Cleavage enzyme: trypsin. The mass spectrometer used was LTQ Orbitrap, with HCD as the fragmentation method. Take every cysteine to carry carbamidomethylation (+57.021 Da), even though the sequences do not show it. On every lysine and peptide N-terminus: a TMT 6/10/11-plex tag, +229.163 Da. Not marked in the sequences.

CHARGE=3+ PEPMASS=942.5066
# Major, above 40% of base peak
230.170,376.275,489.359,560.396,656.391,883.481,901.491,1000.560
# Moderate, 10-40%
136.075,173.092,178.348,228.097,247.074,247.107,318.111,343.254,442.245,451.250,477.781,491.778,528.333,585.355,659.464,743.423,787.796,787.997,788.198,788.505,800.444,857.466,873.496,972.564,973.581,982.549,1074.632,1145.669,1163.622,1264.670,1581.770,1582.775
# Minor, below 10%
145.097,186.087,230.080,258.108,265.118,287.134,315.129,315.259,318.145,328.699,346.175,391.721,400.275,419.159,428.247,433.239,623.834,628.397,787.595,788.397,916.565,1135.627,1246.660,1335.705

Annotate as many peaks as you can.
136.075 (imm(Y)), 145.097 (int TA-CO), 173.092 (int TA), 186.087 (int GQ), 230.170 (intact tag), 247.074 (int MD), 247.107 (int YT-H2O), 258.108 (int QE), 265.118 (int YT), 287.134 (int TGQ), 315.129 (int GQE), 315.259 (a1), 318.111 (int AMD), 343.254 (b1), 376.275 (y1), 400.275 (b2), 419.159 (int TAMD), 489.359 (y2), 528.333 (b3), 560.396 (y3), 585.355 (b4), 628.397 (a5), 656.391 (b5), 659.464 (y4), 743.423 (b6), 788.505 (y5), 800.444 (b7), 873.496 (a8), 883.481 (b8-H2O), 901.491 (b8), 916.565 (y6), 972.564 (a9), 973.581 (y7), 982.549 (b9-H2O), 1000.560 (b9), 1074.632 (y8), 1135.627 (a10), 1145.669 (y9), 1163.622 (b10), 1246.660 (b11-H2O), 1264.670 (b11), 1335.705 (b12), 1581.770 (b14), 1582.775 (b14 isotope)

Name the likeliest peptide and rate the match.
* IGQGASGTVYTAMDVATGQEVAIK	secure, 99%

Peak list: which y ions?
y1, y2, y3, y4, y5, y6, y7, y8 and y9.

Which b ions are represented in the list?
b1, b2, b3, b4, b5, b6, b7, b8, b9, b10, b11, b12 and b14.

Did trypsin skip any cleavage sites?
Missed sites: 0.